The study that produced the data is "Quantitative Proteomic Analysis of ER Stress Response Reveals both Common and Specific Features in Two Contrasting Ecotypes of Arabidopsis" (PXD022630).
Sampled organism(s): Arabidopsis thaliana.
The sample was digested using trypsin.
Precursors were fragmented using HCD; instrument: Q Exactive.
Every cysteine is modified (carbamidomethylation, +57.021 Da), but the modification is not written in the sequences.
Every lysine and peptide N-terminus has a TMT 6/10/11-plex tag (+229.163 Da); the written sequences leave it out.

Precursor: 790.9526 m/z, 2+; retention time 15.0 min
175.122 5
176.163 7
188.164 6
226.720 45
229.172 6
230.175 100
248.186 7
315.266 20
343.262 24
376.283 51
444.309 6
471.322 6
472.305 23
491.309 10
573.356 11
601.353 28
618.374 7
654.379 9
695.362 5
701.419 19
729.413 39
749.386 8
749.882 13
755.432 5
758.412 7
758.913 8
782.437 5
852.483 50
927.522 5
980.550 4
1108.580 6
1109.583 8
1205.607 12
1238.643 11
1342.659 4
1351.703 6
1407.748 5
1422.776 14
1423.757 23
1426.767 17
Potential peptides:
- LQ[+0.9840]EQPTYDK (90%)
PTMs: deamidation on Q2 | Chemical formula: C65[13C]8H115N13[15N]2O23 | Monoisotopic mass: 1579.8499 Da | Precursor mass error: +25.7 ppm | Matched intensity: 68% | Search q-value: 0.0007
Annotation: y1 376.28, y2 491.31, y3 654.38, y4 755.43, y5 852.48, y6 980.55, y7 1109.58, y8 1238.64, b1 343.26, b2 472.31, b3 601.35, b4 729.41, b6 927.52, b8 1205.61, a1 315.27, a2 444.31, a3 573.36, a4 701.42, prec-17(2+) 782.44, whole tag 230.18